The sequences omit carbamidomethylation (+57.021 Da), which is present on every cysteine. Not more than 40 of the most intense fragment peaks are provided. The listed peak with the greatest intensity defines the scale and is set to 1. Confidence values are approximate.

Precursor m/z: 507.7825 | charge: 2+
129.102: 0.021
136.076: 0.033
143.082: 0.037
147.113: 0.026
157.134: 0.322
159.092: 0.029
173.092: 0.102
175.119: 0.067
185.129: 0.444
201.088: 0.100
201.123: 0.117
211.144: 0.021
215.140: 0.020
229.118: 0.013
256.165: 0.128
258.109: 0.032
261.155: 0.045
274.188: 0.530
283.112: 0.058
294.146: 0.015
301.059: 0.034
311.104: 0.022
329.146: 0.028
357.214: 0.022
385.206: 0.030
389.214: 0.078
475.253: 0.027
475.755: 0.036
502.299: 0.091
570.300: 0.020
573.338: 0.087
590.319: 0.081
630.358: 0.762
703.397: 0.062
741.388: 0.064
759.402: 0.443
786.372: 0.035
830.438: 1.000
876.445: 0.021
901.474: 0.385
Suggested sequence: LAAEGALDVR
Probability: 99%
Chemical formula: C43H75N13O15 | Calculated monoisotopic mass: 1013.5506 Da | Matched intensity: 88% | Source protein: Tyrosine-protein phosphatase non-receptor type 9 (LOC113503407, A0A7E5WK41) | Protein positions: 628-637
Peak assignments: int AA = 143.082, a2+ = 157.134, int AE-CO = 173.092, y1+ = 175.119, b2+ = 185.129, int AE = 201.088, int LD-CO = 201.123, int LD = 229.118, b3+ = 256.165, int AEG = 258.109, y2+ = 274.188, int AAEG = 329.146, a4+ = 357.214, b4+ = 385.206, y3+ = 389.214, y4+ = 502.299, y5+ = 573.338, y6+ = 630.358, y7+ = 759.402, y8+ = 830.438, y9+ = 901.474

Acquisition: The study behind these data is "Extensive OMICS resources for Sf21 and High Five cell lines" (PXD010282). Species listed for the study: Spodoptera frugiperda and Trichoplusia ni. Experimental condition: strain: High Five; material: cells; extract: tryptic peptides, high pH reversed-phase prefractionated; method: MaxQuant Andromeda peak list, HCD FTMS. The peptides result from digestion with trypsin. Multiply charged fragments may be listed at their singly charged m/z, since the data were charge-deconvoluted.